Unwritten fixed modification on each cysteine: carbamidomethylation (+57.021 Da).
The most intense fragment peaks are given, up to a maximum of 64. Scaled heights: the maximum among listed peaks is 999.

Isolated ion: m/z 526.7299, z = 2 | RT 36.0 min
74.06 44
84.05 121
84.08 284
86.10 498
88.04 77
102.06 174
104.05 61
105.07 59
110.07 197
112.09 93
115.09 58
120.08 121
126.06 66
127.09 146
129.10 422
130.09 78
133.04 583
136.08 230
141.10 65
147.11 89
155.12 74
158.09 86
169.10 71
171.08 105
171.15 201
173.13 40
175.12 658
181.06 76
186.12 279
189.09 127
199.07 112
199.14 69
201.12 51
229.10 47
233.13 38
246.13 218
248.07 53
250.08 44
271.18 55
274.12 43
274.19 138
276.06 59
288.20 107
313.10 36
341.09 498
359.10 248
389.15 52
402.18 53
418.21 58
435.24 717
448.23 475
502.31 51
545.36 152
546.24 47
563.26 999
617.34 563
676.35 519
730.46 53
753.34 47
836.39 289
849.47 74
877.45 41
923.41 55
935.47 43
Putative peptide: ESCIDCLR
Confidence: almost certain, 99%
Runners-up: -
Molecular formula: C40H69N13O16S2 | Bonds covered: 6 of 7 | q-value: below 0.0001 | Order not fixed by the main ion series: S2-C3
Peak labels:
- Imm-E-18, 84.05
- Imm-L/I, 86.10
- Imm-D, 88.04
- a1, 102.06
- Imm-R-17, 112.09
- Imm-C(cam), 133.04
- y1-17, 158.09
- y1, 175.12
- a2, 189.09
- b2-18, 199.07
- y2-17, 271.18
- y2, 288.20
- b3-18, 359.10
- internal-CID, 389.15
- y3, 448.23
- y4-17, 546.24
- y4, 563.26
- y5, 676.35
- y7, 923.41

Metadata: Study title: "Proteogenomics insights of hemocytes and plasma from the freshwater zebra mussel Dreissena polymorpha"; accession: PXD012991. Biological source: Dreissena polymorpha. Enzyme used for proteolysis: trypsin. Spectra were acquired on Q Exactive.